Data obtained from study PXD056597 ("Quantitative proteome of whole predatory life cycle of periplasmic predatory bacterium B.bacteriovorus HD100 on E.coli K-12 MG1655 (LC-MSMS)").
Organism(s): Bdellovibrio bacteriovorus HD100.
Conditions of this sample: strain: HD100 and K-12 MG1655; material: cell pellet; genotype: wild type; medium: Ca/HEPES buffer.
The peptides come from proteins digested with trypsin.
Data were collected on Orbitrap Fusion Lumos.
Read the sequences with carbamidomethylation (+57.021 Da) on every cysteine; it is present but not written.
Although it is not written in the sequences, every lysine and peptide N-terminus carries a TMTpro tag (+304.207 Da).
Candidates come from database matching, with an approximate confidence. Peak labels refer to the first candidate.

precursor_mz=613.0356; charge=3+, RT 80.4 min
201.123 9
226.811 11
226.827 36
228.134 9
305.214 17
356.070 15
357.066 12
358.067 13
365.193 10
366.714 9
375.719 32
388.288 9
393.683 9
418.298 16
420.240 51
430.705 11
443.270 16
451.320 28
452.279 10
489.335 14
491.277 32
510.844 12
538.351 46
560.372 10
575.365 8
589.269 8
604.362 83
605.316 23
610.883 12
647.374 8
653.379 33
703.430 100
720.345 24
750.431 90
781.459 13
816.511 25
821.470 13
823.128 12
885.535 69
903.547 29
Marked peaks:
- 451.320: y1 +K
- 538.351: y2 +S
- 653.379: y3 +D
- 750.431: y4 +P
- 375.719: y4(2+)
- 821.470: y5 +A
- 418.298: b1 +L
- 489.335: b2 +A
- 604.362: b3 +D
- 703.430: b4 +V
- 816.511: b5 +I
- 903.547: b6 +S
- 366.714: y4-H2O(2+)
- 885.535: b6-H2O
- 201.123: internal-IS
- 305.214: intact tag
Peptide matches:
1. LADVISIAPDSK (99%)
Modified residues: only the fixed ones
Molecular formula: C70[13C]14H143N15[15N]4O25
Monoisotopic mass: 1836.0854 Da
Share of listed intensity explained: 62%
Cleavages seen: 11 of 11
Protein: AgmX/PglI C-terminal domain-containing protein (Bd1476, Q6MMZ3)
Position in protein: 34-45
Observed mass: 1836.085 Da